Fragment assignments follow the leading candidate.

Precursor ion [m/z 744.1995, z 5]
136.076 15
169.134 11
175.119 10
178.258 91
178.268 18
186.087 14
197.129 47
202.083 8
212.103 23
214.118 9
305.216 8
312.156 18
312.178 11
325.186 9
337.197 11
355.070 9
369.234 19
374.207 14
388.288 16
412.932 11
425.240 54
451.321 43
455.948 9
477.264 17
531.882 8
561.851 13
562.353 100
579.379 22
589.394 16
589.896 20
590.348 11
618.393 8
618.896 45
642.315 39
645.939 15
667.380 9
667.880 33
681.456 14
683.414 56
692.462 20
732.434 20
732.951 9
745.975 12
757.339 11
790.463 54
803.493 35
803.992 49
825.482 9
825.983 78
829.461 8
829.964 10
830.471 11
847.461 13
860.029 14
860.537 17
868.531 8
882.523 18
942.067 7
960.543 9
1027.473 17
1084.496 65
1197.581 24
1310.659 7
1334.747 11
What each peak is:
175.119,y1
214.118,int. GGV
305.216,cleaved tag
312.178,y2
477.264,b2
562.353,b5^2
590.348,b3
618.896,b6^2
642.315,y5
683.414,b7^2
732.951,b8^2
757.339,y6
790.463,b9^2
825.983,b10^2
882.523,b11^2
1027.473,y10
1084.496,y11
1197.581,y12
1310.659,y13
Hits:
1. [+304.2071]-GDITK[+304.2071]LEVDAIVNAANSSLLGGGGVDGC[+57.0215]IHR, 0.90
Formula: C146[13C]14H268N42[15N]4O52S
Monoisotopic mass: 3715.9813 Da
Matched intensity: 41%
Cleavages seen: 17 of 30
Organism: Mus musculus
Precursor neutral mass: 3715.961 Da

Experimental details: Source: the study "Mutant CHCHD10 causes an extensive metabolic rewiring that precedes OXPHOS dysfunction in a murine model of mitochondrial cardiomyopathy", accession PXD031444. Sample: Mus musculus. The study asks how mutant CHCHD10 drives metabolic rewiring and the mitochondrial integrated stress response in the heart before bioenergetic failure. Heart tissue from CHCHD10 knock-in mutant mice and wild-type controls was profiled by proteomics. Conditions of this sample: material: heart. Protein digestion was performed with trypsin. Tandem mass spectra were obtained on Orbitrap Fusion Lumos by means of HCD fragmentation.